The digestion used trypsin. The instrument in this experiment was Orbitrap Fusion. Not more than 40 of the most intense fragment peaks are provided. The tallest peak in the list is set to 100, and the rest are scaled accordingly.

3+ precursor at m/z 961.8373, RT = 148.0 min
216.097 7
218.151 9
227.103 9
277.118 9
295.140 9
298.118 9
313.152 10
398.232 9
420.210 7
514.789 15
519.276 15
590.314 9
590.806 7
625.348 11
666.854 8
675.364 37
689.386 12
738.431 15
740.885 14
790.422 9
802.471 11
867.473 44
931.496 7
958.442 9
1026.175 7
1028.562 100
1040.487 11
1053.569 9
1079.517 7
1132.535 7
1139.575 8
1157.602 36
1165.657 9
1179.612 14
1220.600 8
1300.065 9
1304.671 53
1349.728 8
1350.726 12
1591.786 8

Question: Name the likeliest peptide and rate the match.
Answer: FIHINIEPSQIGMVFEPELGIVSDAK (confidence 99%)

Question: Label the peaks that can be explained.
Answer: 216.097 SQ internal | 218.151 y2 | 227.103 EP internal | 277.118 FE internal | 295.140 PSQ-H2O internal | 313.152 PSQ internal | 420.210 y4 | 514.789 y10^2 | 519.276 y5 | 590.314 b10^2 | 625.348 b5 | 666.854 b12-NH3^2 | 675.364 b12^2 | 689.386 y7 | 738.431 b6 | 740.885 b13^2 | 790.422 b14^2 | 802.471 y8 | 867.473 b7 | 931.496 y9 | 1028.562 y10 | 1139.575 y11-H2O | 1157.602 y11 | 1179.612 b10 | 1304.671 y12 | 1349.728 b12 | 1350.726 b12 13C | 1591.786 y15

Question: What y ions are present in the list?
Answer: y2, y4, y5, y7, y8, y9, y10, y11, y12 and y15.

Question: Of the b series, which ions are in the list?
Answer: b5, b6, b7, b10, b12, b13 and b14.